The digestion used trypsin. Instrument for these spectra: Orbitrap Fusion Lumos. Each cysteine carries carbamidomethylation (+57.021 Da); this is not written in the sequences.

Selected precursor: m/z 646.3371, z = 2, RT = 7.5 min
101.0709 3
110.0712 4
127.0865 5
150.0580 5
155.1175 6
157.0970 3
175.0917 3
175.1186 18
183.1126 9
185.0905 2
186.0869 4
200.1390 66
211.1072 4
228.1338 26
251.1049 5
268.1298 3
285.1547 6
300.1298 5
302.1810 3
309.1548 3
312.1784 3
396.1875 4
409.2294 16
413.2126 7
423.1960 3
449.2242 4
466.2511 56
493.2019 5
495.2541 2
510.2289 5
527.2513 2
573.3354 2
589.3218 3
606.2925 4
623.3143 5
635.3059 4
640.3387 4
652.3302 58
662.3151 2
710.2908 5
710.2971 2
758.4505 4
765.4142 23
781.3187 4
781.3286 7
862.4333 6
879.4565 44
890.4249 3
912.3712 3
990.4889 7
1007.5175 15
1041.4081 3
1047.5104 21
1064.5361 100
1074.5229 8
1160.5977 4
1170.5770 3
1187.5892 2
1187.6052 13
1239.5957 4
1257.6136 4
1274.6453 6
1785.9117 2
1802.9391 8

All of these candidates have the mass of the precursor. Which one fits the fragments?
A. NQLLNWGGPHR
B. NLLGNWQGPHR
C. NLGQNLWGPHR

NLGQNLWGPHR, choice C. Matched b and y ions: 5 for A, 7 for B and 14 for C.

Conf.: 0.99
Identified fragments: 101.0709 [Imm-Q]; 110.0712 [Imm-H]; 175.1186 [y1]; 186.0869 [int. GQ]; 200.1390 [a2]; 211.1072 [b2-NH3]; 228.1338 [b2]; 268.1298 [b3-NH3]; 285.1547 [b3]; 300.1298 [int. GQN]; 312.1784 [y2]; 396.1875 [b4-NH3]; 409.2294 [y3]; 413.2126 [b4]; 449.2242 [y4-NH3]; 466.2511 [y4]; 510.2289 [b5-NH3]; 527.2513 [b5]; 623.3143 [b6-NH3]; 635.3059 [y5-NH3]; 640.3387 [b6]; 652.3302 [y5]; 765.4142 [y6]; 862.4333 [y7-NH3]; 879.4565 [y7]; 990.4889 [y8-NH3]; 1007.5175 [y8]; 1047.5104 [y9-NH3]; 1064.5361 [y9]; 1160.5977 [y10-NH3]